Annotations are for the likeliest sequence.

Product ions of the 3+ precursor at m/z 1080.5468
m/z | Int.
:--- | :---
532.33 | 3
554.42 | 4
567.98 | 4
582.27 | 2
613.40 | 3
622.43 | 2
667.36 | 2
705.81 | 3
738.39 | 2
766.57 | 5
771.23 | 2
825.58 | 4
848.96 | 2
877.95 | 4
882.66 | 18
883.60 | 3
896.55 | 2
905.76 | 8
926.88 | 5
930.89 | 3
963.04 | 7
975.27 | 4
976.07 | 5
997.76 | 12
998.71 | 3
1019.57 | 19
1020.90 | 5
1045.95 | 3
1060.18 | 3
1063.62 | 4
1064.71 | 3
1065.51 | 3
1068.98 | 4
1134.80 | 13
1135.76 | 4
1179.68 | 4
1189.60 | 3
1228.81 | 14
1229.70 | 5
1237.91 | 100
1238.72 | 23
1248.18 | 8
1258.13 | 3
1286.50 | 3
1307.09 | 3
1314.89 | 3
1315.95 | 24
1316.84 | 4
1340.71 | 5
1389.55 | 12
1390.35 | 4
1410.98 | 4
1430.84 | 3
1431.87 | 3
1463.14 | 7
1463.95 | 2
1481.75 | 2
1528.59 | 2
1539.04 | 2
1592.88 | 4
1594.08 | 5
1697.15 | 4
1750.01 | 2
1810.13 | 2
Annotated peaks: y_8 at 882.66, y_9 +D at 997.76, y_10 +H at 1134.80, y_10^2 at 567.98, y_12 +YI at 1410.98, y_14 +GA at 1539.04, y_16 +GT at 1697.15, y_17 +I at 1810.13, y_17^2 at 905.76, y_19^2 +DD at 1020.90, y_23^2 at 1237.91, y_26^2 +FGV at 1389.55, y_27^2 +F at 1463.14, b_6 at 667.36, b_7 +V at 766.57, b_13 at 1430.84, y_23-H2O^2 at 1228.81, y_28^3 or b_29^3 at 1019.57, y_25^2 or b_12 at 1315.95, y_8 isotope at 883.60, y_9 isotope at 998.71, y_10 isotope at 1135.76, b_13 isotope at 1431.87
Candidate: AIMFFGVPNSK(+8.01)DDIGTGAYIHDGVIQQATR(+10.01) 99%
Modified residues: a heavy SILAC label on K11 and a heavy SILAC label on R30; Molecular formula: C131[13C]12H221N33[15N]6O44S; Error: -0.4 ppm; Bonds covered: 12 of 29; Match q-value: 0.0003; Measured neutral mass: 3238.619 Da

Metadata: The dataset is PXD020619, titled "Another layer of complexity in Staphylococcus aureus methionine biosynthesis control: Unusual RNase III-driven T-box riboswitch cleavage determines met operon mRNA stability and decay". This one is from Staphylococcus aureus subsp. aureus str. Newman. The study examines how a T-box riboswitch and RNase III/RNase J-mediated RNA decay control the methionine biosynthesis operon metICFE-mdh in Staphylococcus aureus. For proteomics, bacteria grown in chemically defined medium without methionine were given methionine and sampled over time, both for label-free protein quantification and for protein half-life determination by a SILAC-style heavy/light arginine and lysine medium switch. The digestion used trypsin. MS2 resolution: low (0.5 m/z tolerance).